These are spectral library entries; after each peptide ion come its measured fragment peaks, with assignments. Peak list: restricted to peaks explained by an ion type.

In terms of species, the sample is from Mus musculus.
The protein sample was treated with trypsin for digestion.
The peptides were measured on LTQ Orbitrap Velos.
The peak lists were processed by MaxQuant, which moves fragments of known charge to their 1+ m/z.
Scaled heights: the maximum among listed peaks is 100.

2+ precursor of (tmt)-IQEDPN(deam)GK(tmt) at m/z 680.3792
102.056 2 immonium E
230.171 100 intact tag
315.260 25 a1
343.255 25 b1
376.278 7 y1
433.299 59 y2
443.319 3 a2
471.313 19 b2
531.303 3 y3-NH3
548.320 4 y3
600.356 10 b3
645.380 87 y4
715.385 70 b4
760.407 7 y5
889.449 7 y6
927.467 21 b6
1000.481 5 y7-NH3
1017.508 12 y7
1359.757 48 p
Match confidence: 0.99

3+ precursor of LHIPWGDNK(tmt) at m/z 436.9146
110.071 11 immonium H
145.061 5 GD-CO internal
159.092 50 immonium W
173.056 11 GD internal
223.156 12 a2
230.078 4 DN internal
230.170 50 intact tag
245.664 4 y2²⁺
251.151 100 b2
256.145 9 PW-CO internal
284.140 9 PW internal
294.664 4 y3-NH3²⁺
324.187 5 b5²⁺
341.160 6 PWG internal
359.136 3 WGD internal
364.235 84 b3
376.276 55 y1
454.246 2 IPWG internal
456.188 8 PWGD internal
461.288 3 b4
473.293 16 y2-NH3
490.320 63 y2
587.336 3 y3-H2O
588.319 6 y3-NH3
605.347 21 y3
619.373 28 a5
645.342 16 y4-NH3
647.369 2 b5
662.367 33 y4
704.390 6 b6
Match confidence: 0.99

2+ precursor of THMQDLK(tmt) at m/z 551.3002
104.054 3 immonium M
211.122 19 a2
221.106 7 b2-H2O
230.173 18 intact tag
239.117 100 b2
241.114 3 HM-CO internal
244.096 1 QD internal
269.110 9 HM internal
352.150 4 b3-H2O
357.724 2 y4-H2O²⁺
370.159 22 b3
375.138 3 MQD internal
376.280 25 y1
489.366 37 y2
498.216 1 b4
512.200 2 HMQD internal
604.394 27 y3
613.253 2 b5
714.440 3 y4-H2O
715.430 11 y4-NH3
732.455 40 y4
845.484 1 y5-H2O
863.497 66 y5
1000.554 7 y6
Match confidence: 0.99